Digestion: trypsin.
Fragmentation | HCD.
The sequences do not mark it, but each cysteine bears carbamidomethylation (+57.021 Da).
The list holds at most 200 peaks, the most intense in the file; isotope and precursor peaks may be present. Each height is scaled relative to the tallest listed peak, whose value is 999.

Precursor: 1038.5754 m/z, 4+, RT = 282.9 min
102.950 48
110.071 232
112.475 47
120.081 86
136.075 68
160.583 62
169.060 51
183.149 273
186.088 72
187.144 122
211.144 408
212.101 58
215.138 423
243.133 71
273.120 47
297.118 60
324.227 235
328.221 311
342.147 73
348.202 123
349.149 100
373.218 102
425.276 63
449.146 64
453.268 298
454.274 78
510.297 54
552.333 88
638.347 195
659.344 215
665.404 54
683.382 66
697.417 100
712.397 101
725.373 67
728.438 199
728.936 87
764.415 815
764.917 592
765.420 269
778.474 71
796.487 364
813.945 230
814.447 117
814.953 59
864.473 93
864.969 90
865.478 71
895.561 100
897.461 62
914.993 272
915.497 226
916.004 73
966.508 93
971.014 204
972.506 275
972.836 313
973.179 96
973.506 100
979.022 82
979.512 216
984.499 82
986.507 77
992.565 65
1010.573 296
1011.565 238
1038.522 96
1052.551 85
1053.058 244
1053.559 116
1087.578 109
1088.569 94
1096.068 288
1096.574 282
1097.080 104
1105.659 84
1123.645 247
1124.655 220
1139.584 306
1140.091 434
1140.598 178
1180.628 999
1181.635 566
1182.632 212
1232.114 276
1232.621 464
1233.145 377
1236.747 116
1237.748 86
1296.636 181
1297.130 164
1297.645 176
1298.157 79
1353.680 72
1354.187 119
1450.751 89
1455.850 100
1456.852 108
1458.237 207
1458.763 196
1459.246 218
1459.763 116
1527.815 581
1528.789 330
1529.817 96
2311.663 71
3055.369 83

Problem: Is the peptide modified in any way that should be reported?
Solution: Negative.

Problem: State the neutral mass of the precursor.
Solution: Subtract 1.00728 from the m/z and multiply the result by 4: 4150.272 Da.

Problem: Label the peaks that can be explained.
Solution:
  373.218 y3 +TPR
  712.397 y6 +PLE
  984.499 y9 +QGS
  1180.628 y11 +PV
  659.344 y12^2 +H
  1527.815 y14 +PL
  764.415 y14^2
  813.945 y15^2 +V
  864.473 y16^2 +T
  914.993 y17^2 +T
  979.022 y18^2 +Q
  1052.551 y19^2 +F
  1096.068 y20^2 +S
  1139.584 y21^2 +S
  1232.114 y23^2 +GQ
  1296.636 y24^2 +E
  1458.237 y27^2 +PLL
  972.506 y27^3
  215.138 b2 +TL
  328.221 b3 +I
  697.417 b7
  796.487 b8 +V
  895.561 b9 +V
  1010.573 b10 +D
  1123.645 b11 +L
  1236.747 b12 +L
  966.508 y9-18
  1087.578 y20-17^2
  778.474 b8-18
  992.565 b10-18
  1105.659 b11-18
  187.144 a2
  183.149 LP-28 internal
  186.088 GQ internal
  211.144 LP internal
  243.133 LE internal
  324.227 LLP internal
  348.202 PLH internal
  453.268 PLLE internal
  638.347 PLLEGQ internal
  110.071 Imm-H
  120.081 Imm-F
  454.274 PLLE internal isotope
  764.917 y14^2 isotope
  765.420 y14^2 2nd isotope
  814.447 y15^2 isotope
  814.953 y15^2 2nd isotope
  864.969 y16^2 isotope
  865.478 y16^2 2nd isotope
  915.497 y17^2 isotope
  916.004 y17^2 2nd isotope
  972.836 y27^3 isotope
  1096.574 y20^2 isotope
  1097.080 y20^2 2nd isotope
  1124.655 b11 isotope
  1140.091 y21^2 isotope
  1140.598 y21^2 2nd isotope
  1181.635 y11 isotope
  1182.632 y11 2nd isotope
  1232.621 y23^2 isotope
  1237.748 b12 isotope
  1297.130 y24^2 isotope

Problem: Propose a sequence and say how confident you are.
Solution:
#1 TLILGQAVVDLLPLLEGQSSFQTTVPLHPVQGSPLETPR (99%)

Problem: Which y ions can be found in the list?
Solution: y3, y6, y9, y11, y12, y14, y15, y16, y17, y18, y19, y20, y21, y23, y24 and y27.

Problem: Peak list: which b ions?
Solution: b2, b3, b7, b8, b9, b10, b11 and b12.